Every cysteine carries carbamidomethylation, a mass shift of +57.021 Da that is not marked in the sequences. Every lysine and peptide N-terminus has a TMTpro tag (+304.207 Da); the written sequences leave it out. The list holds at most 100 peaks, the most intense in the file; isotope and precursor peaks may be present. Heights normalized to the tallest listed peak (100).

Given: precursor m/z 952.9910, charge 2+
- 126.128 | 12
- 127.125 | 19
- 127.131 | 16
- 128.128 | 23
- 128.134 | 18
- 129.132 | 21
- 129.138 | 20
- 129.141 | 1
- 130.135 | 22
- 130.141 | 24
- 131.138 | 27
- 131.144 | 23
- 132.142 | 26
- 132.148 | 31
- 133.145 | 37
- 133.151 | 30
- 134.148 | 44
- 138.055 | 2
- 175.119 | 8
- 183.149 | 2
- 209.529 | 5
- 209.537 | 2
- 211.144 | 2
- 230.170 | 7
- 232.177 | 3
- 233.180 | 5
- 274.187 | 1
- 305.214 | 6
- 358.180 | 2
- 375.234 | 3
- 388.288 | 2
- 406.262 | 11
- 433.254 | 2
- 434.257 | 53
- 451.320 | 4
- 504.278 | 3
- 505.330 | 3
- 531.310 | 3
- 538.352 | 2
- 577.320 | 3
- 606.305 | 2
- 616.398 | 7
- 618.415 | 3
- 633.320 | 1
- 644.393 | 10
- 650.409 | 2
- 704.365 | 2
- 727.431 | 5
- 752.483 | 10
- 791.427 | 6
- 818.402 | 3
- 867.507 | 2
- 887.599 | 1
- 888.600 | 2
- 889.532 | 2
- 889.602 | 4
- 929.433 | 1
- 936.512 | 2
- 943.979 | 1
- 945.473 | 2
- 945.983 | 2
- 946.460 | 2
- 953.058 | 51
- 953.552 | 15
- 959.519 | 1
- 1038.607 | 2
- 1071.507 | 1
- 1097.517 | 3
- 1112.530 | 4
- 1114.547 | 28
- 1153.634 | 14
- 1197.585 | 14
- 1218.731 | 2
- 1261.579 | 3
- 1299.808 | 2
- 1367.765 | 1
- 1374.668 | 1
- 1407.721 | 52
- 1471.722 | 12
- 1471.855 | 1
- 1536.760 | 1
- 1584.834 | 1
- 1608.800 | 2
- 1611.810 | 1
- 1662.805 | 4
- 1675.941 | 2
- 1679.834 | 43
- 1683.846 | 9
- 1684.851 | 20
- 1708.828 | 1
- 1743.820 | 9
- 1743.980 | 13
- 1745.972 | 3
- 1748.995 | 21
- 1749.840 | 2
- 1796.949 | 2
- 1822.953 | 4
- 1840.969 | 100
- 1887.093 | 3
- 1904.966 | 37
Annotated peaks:
126.128 tag reporter
127.125 tag reporter
127.131 tag reporter
128.128 tag reporter
128.134 tag reporter
129.132 tag reporter
129.138 tag reporter
129.141 tag reporter
130.135 tag reporter
130.141 tag reporter
131.138 tag reporter
131.144 tag reporter
132.142 tag reporter
132.148 tag reporter
133.145 tag reporter
133.151 tag reporter
134.148 tag reporter
175.119 y1
274.187 y2
305.214 tag ion
358.180 int PIM[+15.9949]
375.234 y3
406.262 a1
434.257 b1
504.278 y4
531.310 b2
616.398 a3
633.320 y5
644.393 b3
727.431 b4-CH4SO
791.427 b4
818.402 y7
929.433 y8-NH3
943.979 prec-H2O++
946.460 y8
959.519 b6
1097.517 y10-NH3
1114.547 y10
1197.585 y11-CH4SO
1261.579 y11
1374.668 y12
1407.721 y13-CH4SO
1471.722 y13
1904.966 prec
First choice: EPIM[+15.9949]PAQGQEETVR [0.99]
Modifications: oxidation on M4; Bond coverage: 11 of 13; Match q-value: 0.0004; Neutral mass: 1903.967 Da

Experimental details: Species of origin: Python bivittatus. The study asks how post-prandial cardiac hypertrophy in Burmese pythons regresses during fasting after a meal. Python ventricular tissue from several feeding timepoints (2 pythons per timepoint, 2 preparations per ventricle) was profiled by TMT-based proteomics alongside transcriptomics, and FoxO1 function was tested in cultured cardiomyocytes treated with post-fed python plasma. Experimental condition: material: heart ventricle tissue; mixed: pooled feeding timepoints (TMT multiplex). The peptides come from proteins digested with trypsin. The measurements were made on Q Exactive HF-X. Multiply charged fragments may be listed at their singly charged m/z, since the data were charge-deconvoluted.